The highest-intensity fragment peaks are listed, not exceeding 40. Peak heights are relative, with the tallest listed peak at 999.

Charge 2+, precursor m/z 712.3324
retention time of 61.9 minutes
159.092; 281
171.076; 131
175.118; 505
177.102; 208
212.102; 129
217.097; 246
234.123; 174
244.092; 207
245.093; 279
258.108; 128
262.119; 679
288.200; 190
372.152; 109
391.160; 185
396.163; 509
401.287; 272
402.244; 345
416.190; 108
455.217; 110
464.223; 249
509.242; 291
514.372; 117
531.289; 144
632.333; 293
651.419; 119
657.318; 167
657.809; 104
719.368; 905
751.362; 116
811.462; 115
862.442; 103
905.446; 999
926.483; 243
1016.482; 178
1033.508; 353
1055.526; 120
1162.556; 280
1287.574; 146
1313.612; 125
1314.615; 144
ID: FNEQWSTEGGLR
How sure: 0.99
Modifications: none
Chemical formula: C62H90N18O21
Calculated monoisotopic mass: 1422.6528 Da
Mass error: -1.8 ppm
Share of listed intensity explained: 62%
Cleavages seen: 9 of 11
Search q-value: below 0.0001
Source protein: Ferric alcaligin E (aleB, Q1LPC2)
Taxon: Cupriavidus metallidurans
Neutral mass: 1422.650 Da
Order taken from the database: F1-N2
Fragment annotation:
159.092	imm W
175.118	y1
234.123	a2
244.092	int. NE
245.093	b2-NH3
258.108	int. EQ
262.119	b2
288.200	y2
372.152	int. NEQ
391.160	b3
402.244	y4
531.289	y5
632.333	y6
719.368	y7
905.446	y8
1016.482	y9-NH3
1033.508	y9
1162.556	y10

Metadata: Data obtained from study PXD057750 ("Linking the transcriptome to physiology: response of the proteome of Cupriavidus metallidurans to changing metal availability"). Species sampled: Cupriavidus metallidurans CH34. The sample: medium: Tris-buffered mineral salt medium with sodium gluconate. Digestion enzyme: trypsin. MS2 spectra: HCD, acquired on Orbitrap Exploris 480.